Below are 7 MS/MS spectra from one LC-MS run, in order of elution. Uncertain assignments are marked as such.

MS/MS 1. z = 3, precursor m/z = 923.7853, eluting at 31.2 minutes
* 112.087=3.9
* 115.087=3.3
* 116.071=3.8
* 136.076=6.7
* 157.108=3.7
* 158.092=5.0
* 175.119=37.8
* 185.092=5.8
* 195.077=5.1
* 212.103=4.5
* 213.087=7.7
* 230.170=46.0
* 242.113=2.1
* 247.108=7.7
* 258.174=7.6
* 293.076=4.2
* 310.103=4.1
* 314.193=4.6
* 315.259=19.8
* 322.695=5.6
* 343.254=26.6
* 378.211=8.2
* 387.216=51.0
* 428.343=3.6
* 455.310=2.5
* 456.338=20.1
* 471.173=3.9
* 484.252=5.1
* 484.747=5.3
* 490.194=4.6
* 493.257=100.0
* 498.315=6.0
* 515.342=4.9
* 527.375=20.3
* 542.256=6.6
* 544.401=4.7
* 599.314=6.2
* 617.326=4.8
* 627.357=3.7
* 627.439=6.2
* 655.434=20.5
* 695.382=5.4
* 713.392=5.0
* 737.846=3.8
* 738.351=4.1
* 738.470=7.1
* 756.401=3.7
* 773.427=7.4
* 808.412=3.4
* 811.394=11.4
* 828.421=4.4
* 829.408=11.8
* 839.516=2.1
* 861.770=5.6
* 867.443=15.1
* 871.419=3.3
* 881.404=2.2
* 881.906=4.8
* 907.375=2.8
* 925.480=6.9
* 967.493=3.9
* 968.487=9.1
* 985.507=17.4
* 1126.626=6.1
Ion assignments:
175.12 → y1+
881.40 → y7+
343.25 → b1+
515.34 → b3+
773.43 → b5+
157.11 → y1-H2O+
158.09 → y1-NH3+
315.26 → a1+
112.09 → R-NH3 immonium
230.17 → tag ion
Likeliest peptide: (+229.16)-LTAEEELERAM(+15.99)VEAAMEEGIFR
Match confidence: 0.25
Alternatives: (+229.16)-LTAEEELERAMVEAAM(+15.99)EEGIFR, 0.05
The peaks do not settle the modification site.

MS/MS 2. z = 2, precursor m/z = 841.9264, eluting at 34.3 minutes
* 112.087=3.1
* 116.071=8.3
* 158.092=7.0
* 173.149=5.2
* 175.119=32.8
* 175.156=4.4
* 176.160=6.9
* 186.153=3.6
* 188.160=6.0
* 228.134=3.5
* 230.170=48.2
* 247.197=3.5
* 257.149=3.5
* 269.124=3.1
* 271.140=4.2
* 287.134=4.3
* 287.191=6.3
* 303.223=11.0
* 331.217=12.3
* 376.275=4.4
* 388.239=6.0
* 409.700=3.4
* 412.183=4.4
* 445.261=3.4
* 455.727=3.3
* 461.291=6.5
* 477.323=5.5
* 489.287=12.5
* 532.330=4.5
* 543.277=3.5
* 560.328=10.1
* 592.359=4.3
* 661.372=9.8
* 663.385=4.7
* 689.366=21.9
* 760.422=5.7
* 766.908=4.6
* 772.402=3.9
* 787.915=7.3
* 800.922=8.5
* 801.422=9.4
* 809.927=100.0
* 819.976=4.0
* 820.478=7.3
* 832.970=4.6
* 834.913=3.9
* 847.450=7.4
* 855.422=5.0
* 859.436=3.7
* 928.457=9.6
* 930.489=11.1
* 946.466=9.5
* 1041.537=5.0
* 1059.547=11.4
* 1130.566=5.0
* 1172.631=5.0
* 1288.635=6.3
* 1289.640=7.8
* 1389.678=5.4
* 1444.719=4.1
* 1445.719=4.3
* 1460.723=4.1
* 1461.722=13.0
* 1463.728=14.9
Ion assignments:
175.12 → y1+
760.42 → y6+
847.45 → y7+
331.22 → b1+
388.24 → b2+
489.29 → b3+
560.33 → b4+
689.37 → b5+
158.09 → y1-NH3+
287.13 → y2-NH3+
543.28 → y4-NH3+
930.49 → y8-CH4SO+
1130.57 → y10-CH4SO+
1288.64 → y12-CH4SO+
772.40 → b6-CH4SO+
859.44 → b7-CH4SO+
946.47 → b8-CH4SO+
1059.55 → b9-CH4SO+
1172.63 → b10-CH4SO+
303.22 → a1+
461.29 → a3+
532.33 → a4+
661.37 → a5+
809.93 → parent-CH4SO++
112.09 → R-NH3 immonium
230.17 → tag ion
1289.64 → y12-CH4SO+ iso1
Likeliest peptide: (+229.16)-TGTAEM(+15.99)SSILE(+14.02)ER
Match confidence: 0.75
Alternatives: (+229.16)-TGTAEM(+15.99)SSILEE(+14.02)R, 0.10
The peaks do not settle the modification site.

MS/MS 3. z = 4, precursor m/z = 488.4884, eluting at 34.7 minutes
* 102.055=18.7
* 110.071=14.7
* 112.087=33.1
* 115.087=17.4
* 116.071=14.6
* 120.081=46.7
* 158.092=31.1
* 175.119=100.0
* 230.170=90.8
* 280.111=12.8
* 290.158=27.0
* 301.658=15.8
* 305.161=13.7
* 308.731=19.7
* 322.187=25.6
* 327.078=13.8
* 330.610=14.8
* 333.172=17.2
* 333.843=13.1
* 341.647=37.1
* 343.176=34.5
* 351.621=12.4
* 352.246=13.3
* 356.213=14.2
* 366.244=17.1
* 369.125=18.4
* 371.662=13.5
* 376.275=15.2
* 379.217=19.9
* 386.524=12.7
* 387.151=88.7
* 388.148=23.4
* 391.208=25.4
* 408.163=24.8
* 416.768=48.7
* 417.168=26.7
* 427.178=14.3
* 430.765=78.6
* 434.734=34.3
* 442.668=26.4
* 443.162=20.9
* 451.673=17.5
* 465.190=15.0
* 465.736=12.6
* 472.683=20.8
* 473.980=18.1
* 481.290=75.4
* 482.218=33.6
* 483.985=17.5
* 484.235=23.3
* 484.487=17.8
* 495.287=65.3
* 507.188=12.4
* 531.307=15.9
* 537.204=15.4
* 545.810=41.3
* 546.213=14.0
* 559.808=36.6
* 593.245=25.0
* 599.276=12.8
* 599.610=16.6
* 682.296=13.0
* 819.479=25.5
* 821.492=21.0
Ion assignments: nothing assigned
Likeliest peptide: no peptide assigned

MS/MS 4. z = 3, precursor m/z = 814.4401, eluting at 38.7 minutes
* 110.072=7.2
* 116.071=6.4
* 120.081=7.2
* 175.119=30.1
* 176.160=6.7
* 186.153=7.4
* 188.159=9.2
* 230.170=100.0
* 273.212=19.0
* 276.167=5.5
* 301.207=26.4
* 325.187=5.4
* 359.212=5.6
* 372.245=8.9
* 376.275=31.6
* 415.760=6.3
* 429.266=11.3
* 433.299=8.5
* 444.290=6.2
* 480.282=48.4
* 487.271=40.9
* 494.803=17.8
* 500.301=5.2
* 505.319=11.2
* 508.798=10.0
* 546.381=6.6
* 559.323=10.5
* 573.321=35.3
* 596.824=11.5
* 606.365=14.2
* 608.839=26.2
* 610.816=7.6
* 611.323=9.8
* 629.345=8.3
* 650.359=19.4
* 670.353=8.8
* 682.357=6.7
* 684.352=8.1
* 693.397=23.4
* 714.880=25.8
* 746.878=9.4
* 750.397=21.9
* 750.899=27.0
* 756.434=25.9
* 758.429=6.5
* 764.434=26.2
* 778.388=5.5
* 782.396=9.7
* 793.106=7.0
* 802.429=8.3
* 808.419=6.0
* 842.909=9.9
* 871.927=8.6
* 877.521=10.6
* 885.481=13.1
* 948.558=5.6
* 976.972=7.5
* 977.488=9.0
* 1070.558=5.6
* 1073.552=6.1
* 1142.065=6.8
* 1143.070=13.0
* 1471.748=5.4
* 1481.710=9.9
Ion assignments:
376.28 → y1+
505.32 → y2+
606.37 → y3+
693.40 → y4+
764.43 → y5+
877.52 → y6+
948.56 → y7+
359.21 → b1+
415.76 → b3++
508.80 → b4++
573.32 → b5++
608.84 → b6++
682.36 → b7++
746.88 → b8++
782.40 → b9++
230.17 → tag ion
Likeliest peptide: (+229.16)-EK(+229.16)NWEAM(+15.99)EALASTEK(+229.16) selected as M+1
Match confidence: 0.99
Mods: a TMT 6/10/11-plex tag on the N-terminus, a TMT 6/10/11-plex tag on K2, oxidation on M7 and a TMT 6/10/11-plex tag on K15; Chemical formula: C98[13C]12H177N22[15N]3O34S; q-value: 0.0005

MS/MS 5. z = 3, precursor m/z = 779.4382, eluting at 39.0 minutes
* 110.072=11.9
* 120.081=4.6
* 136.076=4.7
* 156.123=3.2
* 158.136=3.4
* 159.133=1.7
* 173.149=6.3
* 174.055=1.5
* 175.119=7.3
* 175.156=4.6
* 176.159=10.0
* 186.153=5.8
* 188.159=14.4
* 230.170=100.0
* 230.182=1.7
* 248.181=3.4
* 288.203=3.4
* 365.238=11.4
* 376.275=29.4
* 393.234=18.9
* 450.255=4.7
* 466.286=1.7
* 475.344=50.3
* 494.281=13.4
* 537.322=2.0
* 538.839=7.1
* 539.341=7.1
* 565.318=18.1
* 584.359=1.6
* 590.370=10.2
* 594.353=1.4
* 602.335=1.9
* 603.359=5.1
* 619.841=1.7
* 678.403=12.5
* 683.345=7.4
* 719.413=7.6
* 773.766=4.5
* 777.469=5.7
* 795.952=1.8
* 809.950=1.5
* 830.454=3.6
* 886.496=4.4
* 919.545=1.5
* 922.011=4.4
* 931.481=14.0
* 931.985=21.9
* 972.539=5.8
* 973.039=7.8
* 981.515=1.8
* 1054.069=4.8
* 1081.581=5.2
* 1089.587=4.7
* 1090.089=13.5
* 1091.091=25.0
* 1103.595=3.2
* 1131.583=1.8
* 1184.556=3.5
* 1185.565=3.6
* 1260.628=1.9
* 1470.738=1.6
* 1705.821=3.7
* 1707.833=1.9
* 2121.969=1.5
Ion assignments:
376.28 → y1+
475.34 → y2+
590.37 → y3+
719.41 → y4+
538.84 → y5++
603.36 → y6++
886.50 → y11++
922.01 → y12++
972.54 → y13++
393.23 → b1+
494.28 → b2+
565.32 → b3+
678.40 → b4+
777.47 → b5+
1131.58 → b8+
1260.63 → b9+
931.48 → b12++
594.35 → y6-H2O++
365.24 → a1+
466.29 → a2+
537.32 → a3+
1103.60 → a8+
773.77 → parent-NH3+++
602.34 → internal K(+229.16)ED
136.08 → Y immonium
230.17 → tag ion
539.34 → y5++ iso1
931.99 → b12++ iso1
973.04 → y13++ iso1
Likeliest peptide: (+229.16)-YTALVD(-18.01)QEEK(+229.16)EDVK(+229.16)
Match confidence: 0.80
Alternatives: (+229.16)-YTALVDQE(-18.01)EK(+229.16)EDVK(+229.16), 0.05
The peaks do not settle the modification site.

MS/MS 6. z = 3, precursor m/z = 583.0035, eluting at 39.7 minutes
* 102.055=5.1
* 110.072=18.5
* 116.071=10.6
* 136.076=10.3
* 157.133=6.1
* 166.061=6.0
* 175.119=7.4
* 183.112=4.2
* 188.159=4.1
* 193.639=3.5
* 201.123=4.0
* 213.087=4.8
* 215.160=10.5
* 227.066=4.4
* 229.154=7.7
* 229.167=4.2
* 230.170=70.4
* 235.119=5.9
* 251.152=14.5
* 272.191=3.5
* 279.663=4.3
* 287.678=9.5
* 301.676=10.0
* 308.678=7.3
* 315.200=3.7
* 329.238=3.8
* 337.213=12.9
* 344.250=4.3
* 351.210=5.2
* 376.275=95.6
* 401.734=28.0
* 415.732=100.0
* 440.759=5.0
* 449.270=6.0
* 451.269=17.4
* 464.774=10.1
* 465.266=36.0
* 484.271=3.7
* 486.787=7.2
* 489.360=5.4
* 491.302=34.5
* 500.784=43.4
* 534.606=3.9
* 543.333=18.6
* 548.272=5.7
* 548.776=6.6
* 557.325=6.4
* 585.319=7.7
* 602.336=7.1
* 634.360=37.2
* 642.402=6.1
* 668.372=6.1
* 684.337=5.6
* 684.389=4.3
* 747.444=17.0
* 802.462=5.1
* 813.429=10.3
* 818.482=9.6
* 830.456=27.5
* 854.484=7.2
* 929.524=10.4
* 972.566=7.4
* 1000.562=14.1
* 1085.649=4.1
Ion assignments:
376.28 → y1+
491.30 → y2+
634.36 → y3+
747.44 → y4+
818.48 → y5+
193.64 → b1++
251.15 → b2++
301.68 → b3++
351.21 → b4++
830.46 → b5+
415.73 → b5++
929.52 → b6+
465.27 → b6++
1000.56 → b7+
500.78 → b7++
557.33 → b8++
308.68 → y3-H2O++
484.27 → b2-NH3+
585.32 → b3-NH3+
684.39 → b4-NH3+
813.43 → b5-NH3+
802.46 → a5+
972.57 → a7+
183.11 → internal TV-H2O
201.12 → internal TV
102.06 → E immonium
230.17 → tag ion
Likeliest peptide: (+229.16)-RDTVEVALE(+14.02)DK(+229.16)
Match confidence: 0.90
Mods: a TMT 6/10/11-plex tag on the N-terminus, methylation on E9 and a TMT 6/10/11-plex tag on K11; Chemical formula: C70[13C]8H133N17[15N]2O25; Precursor error: -2.4 ppm; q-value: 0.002

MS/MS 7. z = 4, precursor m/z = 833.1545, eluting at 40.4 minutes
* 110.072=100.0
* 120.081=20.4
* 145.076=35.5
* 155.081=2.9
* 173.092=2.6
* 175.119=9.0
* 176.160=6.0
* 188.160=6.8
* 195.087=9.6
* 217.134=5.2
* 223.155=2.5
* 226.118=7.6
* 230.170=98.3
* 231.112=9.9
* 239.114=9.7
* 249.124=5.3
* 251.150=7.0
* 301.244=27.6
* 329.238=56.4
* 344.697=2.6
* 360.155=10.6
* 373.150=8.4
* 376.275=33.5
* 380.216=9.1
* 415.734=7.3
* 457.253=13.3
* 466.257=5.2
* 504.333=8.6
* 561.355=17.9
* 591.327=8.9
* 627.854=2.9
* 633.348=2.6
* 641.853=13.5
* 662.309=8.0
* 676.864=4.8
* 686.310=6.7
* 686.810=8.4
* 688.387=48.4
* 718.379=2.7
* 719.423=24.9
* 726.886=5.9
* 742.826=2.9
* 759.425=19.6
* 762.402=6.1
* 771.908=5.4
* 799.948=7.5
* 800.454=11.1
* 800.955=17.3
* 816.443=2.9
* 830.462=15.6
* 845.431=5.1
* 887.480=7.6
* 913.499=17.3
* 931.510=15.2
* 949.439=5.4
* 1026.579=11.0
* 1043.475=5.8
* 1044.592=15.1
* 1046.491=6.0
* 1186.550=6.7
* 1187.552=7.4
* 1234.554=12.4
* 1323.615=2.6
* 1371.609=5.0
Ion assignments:
376.28 → y1+
504.33 → y2+
561.36 → y3+
719.42 → y5+
816.44 → y6+
1046.49 → y8+
1234.55 → y10+
1371.61 → y11+
686.31 → y11++
329.24 → b1+
688.39 → b4+
759.43 → b5+
830.46 → b6+
931.51 → b7+
1044.59 → b8+
591.33 → b9++
641.85 → b10++
913.50 → b7-H2O+
1026.58 → b8-H2O+
726.89 → b12-H2O++
762.40 → b13-H2O++
301.24 → a1+
155.08 → internal AT-H2O
173.09 → internal AT
195.09 → internal HG
223.16 → internal LH-CO
239.11 → internal HT
251.15 → internal LH
360.16 → internal PFD
110.07 → H immonium
120.08 → F immonium
230.17 → tag ion
686.81 → y11++ iso1
Likeliest peptide: (+229.16)-VPFDAATLHTSTAM(+15.99)AAQHGMDDD(-18.01)GTGQK(+229.16)
Match confidence: 0.55
Alternatives: (+229.16)-VPFDAATLHTSTAM(+15.99)AAQHGMD(-18.01)DDGTGQK(+229.16), 0.15; (+229.16)-VPFDAATLHTSTAM(+15.99)AAQHGMDD(-18.01)DGTGQK(+229.16), 0.15
The peaks do not settle the modification site.

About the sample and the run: Material from Mus musculus was analysed. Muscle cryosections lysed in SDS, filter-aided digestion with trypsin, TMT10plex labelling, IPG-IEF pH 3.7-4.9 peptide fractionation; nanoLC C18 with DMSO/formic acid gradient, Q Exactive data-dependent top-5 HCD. Proteins were digested with trypsin. Spectra were recorded on Q Exactive using HCD fragmentation.